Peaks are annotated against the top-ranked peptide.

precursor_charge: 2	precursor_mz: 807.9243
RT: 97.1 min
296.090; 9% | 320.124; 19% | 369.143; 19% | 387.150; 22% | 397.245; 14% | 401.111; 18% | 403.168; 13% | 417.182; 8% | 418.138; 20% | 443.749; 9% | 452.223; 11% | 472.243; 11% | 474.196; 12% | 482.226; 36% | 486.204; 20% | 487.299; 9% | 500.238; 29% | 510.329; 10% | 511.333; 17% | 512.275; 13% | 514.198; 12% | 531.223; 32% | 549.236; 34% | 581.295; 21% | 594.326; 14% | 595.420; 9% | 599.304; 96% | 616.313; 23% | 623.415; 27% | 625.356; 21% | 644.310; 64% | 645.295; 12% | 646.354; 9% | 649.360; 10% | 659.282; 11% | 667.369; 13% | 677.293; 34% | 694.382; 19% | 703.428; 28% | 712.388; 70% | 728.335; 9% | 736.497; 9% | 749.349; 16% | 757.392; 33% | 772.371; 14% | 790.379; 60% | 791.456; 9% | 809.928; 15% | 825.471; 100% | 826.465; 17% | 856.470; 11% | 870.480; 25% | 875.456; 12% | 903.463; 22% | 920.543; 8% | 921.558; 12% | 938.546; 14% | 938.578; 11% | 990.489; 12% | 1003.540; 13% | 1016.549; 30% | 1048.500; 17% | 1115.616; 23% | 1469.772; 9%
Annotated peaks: b(4)-H2O at 369.143; b(4) at 387.150; PSIV internal at 397.245; C[Propionamide]DI internal at 403.168; QC[Propionamide]D internal at 418.138; a(5) at 472.243; b(5)-H2O at 482.226; b(5) at 500.238; PSIVL internal at 510.329; y(4)-H2O at 531.223; y(4) at 549.236; b(6)-H2O at 581.295; b(6) at 599.304; PSIVLL internal at 623.415; y(5)-H2O at 659.282; y(5) at 677.293; b(7)-H2O at 694.382; b(7) at 712.388; y(6)-H2O at 772.371; y(6) at 790.379; b(8) at 825.471; y(7) at 903.463; b(9)-H2O at 920.543; b(9) at 938.546; y(8) at 1016.549; y(9) at 1115.616
Shortlist:
- SDPSIVLLLQC[Propionamide]DIQ, 99%
PTMs: propionamide on C11
Elemental formula: C70H119N17O24S
Mass error: +0.4 ppm
Backbone bonds with an ion: 7 of 13
Protein's organism: Homo sapiens
Neutral mass: 1613.834 Da
Specificity: one end was not made by the enzyme

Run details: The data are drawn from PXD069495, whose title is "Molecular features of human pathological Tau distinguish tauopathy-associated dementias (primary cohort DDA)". Organism: Homo sapiens. Digestion enzyme: trypsin. What were the spectra measured on? timsTOF Pro.